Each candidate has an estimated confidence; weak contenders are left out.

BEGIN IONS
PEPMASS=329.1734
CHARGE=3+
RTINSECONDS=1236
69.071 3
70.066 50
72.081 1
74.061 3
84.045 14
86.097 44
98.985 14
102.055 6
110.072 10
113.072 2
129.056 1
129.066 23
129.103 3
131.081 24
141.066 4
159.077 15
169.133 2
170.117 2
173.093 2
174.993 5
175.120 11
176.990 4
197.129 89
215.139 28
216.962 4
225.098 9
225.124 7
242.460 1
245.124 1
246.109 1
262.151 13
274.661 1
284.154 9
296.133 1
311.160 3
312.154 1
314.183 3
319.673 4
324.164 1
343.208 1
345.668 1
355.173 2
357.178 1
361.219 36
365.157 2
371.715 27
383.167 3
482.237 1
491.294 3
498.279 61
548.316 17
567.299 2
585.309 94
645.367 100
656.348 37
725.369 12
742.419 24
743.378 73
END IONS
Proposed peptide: EISASHVSR
Certainty: 0.99
Other contenders: nothing close
Monoisotopic mass: 984.4989 Da
Backbone bonds with an ion: 7 of 8
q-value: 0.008
Precursor neutral mass: 984.498 Da
Ions assigned: {"V immonium": 72.081, "E-H2O immonium": 84.045, "L/I immonium": 86.097, "a1": 102.055, "H immonium": 110.072, "internal SA-CO": 131.081, "internal SA-H2O": 141.066, "internal SA": 159.077, "y1": 175.120, "a2": 215.139, "internal SH": 225.098, "b2-H2O": 225.124, "y2-NH3": 245.124, "internal SAS": 246.109, "y2": 262.151, "y5-H2O++": 284.154, "internal ASH": 296.133, "b3-H2O": 312.154, "y6-H2O++": 319.673, "internal SHV": 324.164, "y3-H2O": 343.208, "y3": 361.219, "internal SASH": 383.167, "y4": 498.279, "y5-H2O": 567.299, "y5": 585.309, "y6": 656.348, "y7-H2O": 725.369, "y7": 743.378}

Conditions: Sample origin: Homo sapiens. Sample conditions: extract: MHC class I immunoprecipitated peptides. A protease was not used on the sample before the peptides were measured. The instrument used was orbitrap.